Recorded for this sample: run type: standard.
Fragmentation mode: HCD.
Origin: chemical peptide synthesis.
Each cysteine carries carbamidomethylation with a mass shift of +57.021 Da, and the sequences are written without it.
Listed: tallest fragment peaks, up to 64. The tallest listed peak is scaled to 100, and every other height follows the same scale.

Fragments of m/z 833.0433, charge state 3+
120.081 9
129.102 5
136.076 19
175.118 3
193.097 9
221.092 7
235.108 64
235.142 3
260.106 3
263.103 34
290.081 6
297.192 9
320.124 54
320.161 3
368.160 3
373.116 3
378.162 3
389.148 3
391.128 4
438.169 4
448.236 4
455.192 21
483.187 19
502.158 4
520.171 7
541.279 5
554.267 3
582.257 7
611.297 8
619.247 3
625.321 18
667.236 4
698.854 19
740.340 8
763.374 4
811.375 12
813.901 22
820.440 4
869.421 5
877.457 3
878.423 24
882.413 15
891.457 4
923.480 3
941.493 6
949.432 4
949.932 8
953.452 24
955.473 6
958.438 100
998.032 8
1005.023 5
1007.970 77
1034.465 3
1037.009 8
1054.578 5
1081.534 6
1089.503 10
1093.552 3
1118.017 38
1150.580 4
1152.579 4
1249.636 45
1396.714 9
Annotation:
| m/z | ion |
|---|---|
| 175.12 | y1 +R |
| 448.24 | y3 +LC |
| 611.30 | y4 +Y |
| 740.34 | y5 +E |
| 811.38 | y6 +A |
| 882.41 | y7 +A |
| 953.45 | y8 +A |
| 541.28 | y9++ +K |
| 1152.58 | y10 +A |
| 1249.64 | y11 +P |
| 625.32 | y11++ |
| 1396.71 | y12 +F |
| 698.85 | y12++ |
| 763.37 | y13++ +E |
| 813.90 | y14++ +T |
| 878.42 | y15++ +E |
| 958.44 | y16++ +C |
| 1007.97 | y17++ +V |
| 1089.50 | y18++ +Y |
| 1118.02 | y19++ +G |
| 263.10 | b2 +DF |
| 320.12 | b3 +G |
| 483.19 | b4 +Y |
| 582.26 | b5 +V |
| 869.42 | y15-H2O++ |
| 949.43 | y16-H2O++ |
| 949.93 | y16-NH3++ |
| 235.11 | a2 |
| 455.19 | a4 |
| 193.10 | int(GY-CO) |
| 221.09 | int(GY) |
| 260.11 | int(VC) |
| 290.08 | int(CE) |
| 297.19 | int(PAK) |
| 320.16 | int(GYV) |
| 368.16 | int(FGY) |
| 373.12 | int(CET-H2O) |
| 389.15 | int(VCE) |
| 391.13 | int(CET) |
| 520.17 | int(CETE) |
| 120.08 | F immonium |
| 136.08 | Y immonium |
Candidate sequences:
1) DFGYVCETEFPAKAAAEYLCR [confident]
Modified residues: only the fixed ones
Formula: C111H161N27O35S2
Calculated mass: 2496.1090 Da
Error: -0.4 ppm
Bond coverage: 18 of 20
Observed mass: 2496.108 Da
Residues the ladder does not order: D1-F2, L19-C20